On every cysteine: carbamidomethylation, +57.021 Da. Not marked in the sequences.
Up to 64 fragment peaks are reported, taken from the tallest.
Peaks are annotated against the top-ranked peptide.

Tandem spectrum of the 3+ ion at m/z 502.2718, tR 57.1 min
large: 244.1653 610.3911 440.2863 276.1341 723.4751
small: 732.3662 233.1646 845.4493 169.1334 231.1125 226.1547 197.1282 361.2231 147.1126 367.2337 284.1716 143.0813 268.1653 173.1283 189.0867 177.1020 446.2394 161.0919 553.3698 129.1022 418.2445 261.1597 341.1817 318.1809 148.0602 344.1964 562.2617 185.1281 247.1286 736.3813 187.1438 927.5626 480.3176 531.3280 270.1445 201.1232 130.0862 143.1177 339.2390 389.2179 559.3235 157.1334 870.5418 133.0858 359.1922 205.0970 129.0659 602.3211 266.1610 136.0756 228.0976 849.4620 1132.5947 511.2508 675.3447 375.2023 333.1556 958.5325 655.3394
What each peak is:
m/z 129.1022: y1-H2O
m/z 130.0862: y1-NH3
m/z 136.0756: imm(Y)
m/z 147.1126: y1
m/z 161.0919: a2
m/z 189.0867: b2
m/z 266.1610: y2-H2O
m/z 284.1716: y2
m/z 562.2617: y4
m/z 602.3211: y11++
m/z 675.3447: y5
m/z 732.3662: y6
m/z 845.4493: y7
m/z 958.5325: y8
m/z 1132.5947: y10
Rank 1: STIASSIIGLYDHK (90%)
Precursor mass error: +0.2 ppm; Backbone bonds with an ion: 10 of 13; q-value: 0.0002; Measured neutral mass: 1503.794 Da; Stretches of unproven order: S1-T2, Y11-D12

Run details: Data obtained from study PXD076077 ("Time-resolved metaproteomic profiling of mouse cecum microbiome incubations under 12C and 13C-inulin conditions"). Cleavage enzyme: trypsin. Precursors were fragmented using HCD; instrument: Orbitrap Fusion.